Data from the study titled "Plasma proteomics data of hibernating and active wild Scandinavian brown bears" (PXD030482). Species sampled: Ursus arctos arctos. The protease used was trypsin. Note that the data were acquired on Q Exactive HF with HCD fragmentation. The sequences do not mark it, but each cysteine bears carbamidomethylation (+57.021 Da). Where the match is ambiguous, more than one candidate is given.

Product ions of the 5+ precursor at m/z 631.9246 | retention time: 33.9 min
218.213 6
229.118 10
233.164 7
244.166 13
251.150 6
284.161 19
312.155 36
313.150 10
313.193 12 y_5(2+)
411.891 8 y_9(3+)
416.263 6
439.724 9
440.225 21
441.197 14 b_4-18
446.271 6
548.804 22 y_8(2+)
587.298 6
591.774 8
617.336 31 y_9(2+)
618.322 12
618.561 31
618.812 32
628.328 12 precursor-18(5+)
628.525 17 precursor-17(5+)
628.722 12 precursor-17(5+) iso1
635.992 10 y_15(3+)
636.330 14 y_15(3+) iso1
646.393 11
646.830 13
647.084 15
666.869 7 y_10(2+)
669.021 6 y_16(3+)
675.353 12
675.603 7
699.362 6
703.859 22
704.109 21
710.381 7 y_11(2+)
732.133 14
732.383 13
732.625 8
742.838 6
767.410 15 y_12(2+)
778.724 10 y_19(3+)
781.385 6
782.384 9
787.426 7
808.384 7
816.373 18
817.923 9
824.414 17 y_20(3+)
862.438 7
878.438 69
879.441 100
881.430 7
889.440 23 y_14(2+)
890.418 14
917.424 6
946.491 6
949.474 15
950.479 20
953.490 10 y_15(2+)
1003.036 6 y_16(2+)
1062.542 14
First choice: ETLDLLHEEAVKEDNSVHWERPQKPR
Match probability: 90%
Alternatives: none in contention
Modified residues: none | Monoisotopic mass: 3154.5796 Da | Mass error: +2.2 ppm | Neutral mass: 3154.587 Da | Residues the ladder does not order: E1-L6, E8-A10, E13-D14, W19-R21, P22-R26